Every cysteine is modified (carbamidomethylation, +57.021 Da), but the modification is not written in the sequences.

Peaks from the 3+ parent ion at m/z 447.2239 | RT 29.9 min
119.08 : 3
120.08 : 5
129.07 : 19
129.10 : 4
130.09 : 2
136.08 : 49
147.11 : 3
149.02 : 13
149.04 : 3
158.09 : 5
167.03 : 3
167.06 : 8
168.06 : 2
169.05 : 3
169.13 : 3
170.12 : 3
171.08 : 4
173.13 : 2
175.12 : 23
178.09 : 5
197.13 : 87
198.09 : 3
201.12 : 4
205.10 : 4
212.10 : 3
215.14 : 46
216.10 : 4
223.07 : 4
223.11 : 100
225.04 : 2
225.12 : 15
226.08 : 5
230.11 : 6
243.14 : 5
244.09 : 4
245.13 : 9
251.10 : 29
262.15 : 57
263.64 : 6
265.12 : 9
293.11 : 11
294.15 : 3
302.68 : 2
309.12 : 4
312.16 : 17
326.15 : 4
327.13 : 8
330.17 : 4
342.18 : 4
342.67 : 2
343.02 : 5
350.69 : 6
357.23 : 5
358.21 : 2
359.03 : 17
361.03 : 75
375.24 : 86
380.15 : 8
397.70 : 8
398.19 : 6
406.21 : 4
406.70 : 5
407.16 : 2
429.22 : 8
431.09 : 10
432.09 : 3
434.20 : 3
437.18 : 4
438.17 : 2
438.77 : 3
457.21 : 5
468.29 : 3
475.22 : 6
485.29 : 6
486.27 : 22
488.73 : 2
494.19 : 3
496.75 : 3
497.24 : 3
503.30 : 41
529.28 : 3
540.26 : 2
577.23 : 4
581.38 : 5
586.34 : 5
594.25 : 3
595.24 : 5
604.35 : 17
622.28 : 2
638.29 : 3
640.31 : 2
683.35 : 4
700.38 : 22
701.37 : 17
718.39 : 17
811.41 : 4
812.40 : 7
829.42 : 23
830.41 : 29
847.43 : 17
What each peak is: 175.12 = y1, 262.15 = y2, 375.24 = y3, 503.30 = y4, 604.35 = y5, 302.68 = y5^2, 718.39 = y6, 847.43 = y7, 243.14 = b2, 330.17 = b3, 622.28 = b5, 158.09 = y1-NH3, 245.13 = y2-NH3, 357.23 = y3-H2O, 358.21 = y3-NH3, 485.29 = y4-H2O, 486.27 = y4-NH3, 586.34 = y5-H2O, 700.38 = y6-H2O, 701.37 = y6-NH3, 350.69 = y6-H2O^2, 829.42 = y7-H2O, 830.41 = y7-NH3, 496.75 = y8-H2O^2, 497.24 = y8-NH3^2, 540.26 = y9-H2O^2, 225.12 = b2-H2O, 312.16 = b3-H2O, 475.22 = b4-H2O, 215.14 = a2, 173.13 = int. IS-CO, 198.09 = int. NT-H2O, 201.12 = int. IS, 212.10 = int. TQ-H2O, 216.10 = int. NT, 223.11 = int. SY-CO, 226.08 = int. EN-H2O, 230.11 = int. TQ, 244.09 = int. EN, 251.10 = int. SY, 265.12 = int. YE-CO, 293.11 = int. YE, 380.15 = int. SYE, 407.16 = int. YEN, 136.08 = imm Y
Assignment: EISYENTQISR (confidence 0.99)
PTMs: none; Formula: C56H90N16O22; Backbone bonds with an ion: 9 of 10; Source protein: UDP-glucose:glycoprotein glucosyltransferase 1 (UGGT1, Q9NYU2); Species: Homo sapiens; Residues whose order the peaks leave open: E1-I2

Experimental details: The sample was taken from Homo sapiens. The peptides result from digestion with trypsin. Note that fragmentation was by HCD.